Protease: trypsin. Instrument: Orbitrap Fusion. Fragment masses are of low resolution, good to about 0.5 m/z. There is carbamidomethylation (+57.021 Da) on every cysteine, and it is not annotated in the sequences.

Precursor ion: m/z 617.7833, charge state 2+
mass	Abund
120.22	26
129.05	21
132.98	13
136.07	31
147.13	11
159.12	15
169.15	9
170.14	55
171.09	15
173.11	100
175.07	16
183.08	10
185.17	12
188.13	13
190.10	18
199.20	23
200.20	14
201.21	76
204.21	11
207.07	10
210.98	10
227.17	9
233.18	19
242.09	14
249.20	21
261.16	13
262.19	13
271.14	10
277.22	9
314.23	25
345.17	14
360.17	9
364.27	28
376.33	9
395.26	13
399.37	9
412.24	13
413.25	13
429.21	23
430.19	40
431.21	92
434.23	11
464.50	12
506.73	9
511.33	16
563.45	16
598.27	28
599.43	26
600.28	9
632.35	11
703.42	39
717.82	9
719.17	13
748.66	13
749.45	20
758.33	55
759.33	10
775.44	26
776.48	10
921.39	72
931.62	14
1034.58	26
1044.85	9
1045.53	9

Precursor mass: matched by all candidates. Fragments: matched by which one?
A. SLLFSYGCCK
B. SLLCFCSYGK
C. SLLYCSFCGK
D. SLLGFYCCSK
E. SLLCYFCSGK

C

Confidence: 0.99
Fragment assignments:
m/z 120.22: immonium F
m/z 136.07: immonium Y
m/z 147.13: y1
m/z 173.11: a2
m/z 183.08: b2-H2O
m/z 201.21: b2
m/z 204.21: y2
m/z 314.23: b3
m/z 364.27: y3
m/z 511.33: y4
m/z 598.27: y5
m/z 758.33: y6
m/z 759.33: y6+i
m/z 921.39: y7
m/z 1034.58: y8